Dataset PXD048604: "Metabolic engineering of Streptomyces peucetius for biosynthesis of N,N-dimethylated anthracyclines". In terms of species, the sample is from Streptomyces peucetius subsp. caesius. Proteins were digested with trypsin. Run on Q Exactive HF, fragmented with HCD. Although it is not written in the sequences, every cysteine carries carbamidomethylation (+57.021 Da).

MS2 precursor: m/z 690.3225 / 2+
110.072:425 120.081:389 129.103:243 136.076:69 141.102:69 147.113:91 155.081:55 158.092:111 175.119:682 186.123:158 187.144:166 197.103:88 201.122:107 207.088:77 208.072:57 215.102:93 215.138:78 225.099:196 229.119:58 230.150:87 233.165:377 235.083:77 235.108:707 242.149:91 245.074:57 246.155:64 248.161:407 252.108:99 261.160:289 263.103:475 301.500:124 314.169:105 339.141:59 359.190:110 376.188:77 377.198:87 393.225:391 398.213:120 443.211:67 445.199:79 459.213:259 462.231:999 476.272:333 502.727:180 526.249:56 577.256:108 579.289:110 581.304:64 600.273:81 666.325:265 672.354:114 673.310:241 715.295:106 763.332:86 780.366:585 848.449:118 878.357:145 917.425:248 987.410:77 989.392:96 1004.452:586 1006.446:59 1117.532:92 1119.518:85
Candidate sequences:
#1 DFISHNSADFAR [high, 99%]
Mods: none
Molecular formula: C60H86N18O20
Error: +2.8 ppm
Share of listed intensity explained: 59%
Bonds covered: 9 of 11
Protein's organism: Streptomyces peucetius
Precursor neutral mass: 1378.630 Da
Peak identities:
175.119,y_1+
246.155,y_2+
393.225,y_3+
579.289,y_5+
666.325,y_6+
780.366,y_7+
917.425,y_8+
459.213,y_8++
1004.452,y_9+
502.727,y_9++
1117.532,y_10+
263.103,b_2+
376.188,b_3+
600.273,b_5+
987.410,b_9+
158.092,y_1-NH3+
763.332,y_7-NH3+
235.108,a_2+
197.103,int(SH-CO)
201.122,int(IS)
207.088,int(SH-H2O)
225.099,int(SH)
233.165,int(FI-CO)
252.108,int(HN)
261.160,int(FI)
339.141,int(SHN)
110.072,Imm-H
120.081,Imm-F